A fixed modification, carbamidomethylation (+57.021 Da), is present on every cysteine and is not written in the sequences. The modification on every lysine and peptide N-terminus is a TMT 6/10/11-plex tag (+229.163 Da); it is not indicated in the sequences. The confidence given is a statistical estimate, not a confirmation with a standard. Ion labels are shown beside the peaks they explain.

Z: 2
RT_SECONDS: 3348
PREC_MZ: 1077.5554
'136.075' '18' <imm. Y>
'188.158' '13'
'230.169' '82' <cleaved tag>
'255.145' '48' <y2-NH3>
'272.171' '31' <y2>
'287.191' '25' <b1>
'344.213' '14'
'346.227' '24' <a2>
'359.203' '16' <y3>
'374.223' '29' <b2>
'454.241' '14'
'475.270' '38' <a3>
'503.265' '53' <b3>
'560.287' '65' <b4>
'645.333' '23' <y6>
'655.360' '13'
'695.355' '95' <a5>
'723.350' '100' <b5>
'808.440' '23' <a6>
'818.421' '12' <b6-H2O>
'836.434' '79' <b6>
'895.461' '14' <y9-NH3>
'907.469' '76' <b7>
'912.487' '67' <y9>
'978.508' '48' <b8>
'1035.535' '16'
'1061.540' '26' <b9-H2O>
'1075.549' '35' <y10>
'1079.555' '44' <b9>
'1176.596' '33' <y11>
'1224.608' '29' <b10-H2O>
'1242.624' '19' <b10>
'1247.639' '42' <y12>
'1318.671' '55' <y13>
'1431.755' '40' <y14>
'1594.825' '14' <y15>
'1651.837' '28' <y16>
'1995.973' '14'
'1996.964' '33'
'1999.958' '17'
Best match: GSEGYLAATYPAVGQTSPR (confidence 0.99)
Elemental formula: C92[13C]4H149N24[15N]O31
Explained intensity: 91%
Bonds covered: 13 of 18
Species: Mus musculus
Stretches of unproven order: P11-V13, G14-T16, P18-R19

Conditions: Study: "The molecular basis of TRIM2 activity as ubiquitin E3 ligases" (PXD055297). The study covers Homo sapiens and Mus musculus. Conditions of this sample: method: TMT isobaric labelling, high pH reversed-phase fractionation, nanoLC-MS/MS DDA; fraction: fraction 10. The proteins underwent trypsin digestion. Fragment ions were generated by HCD.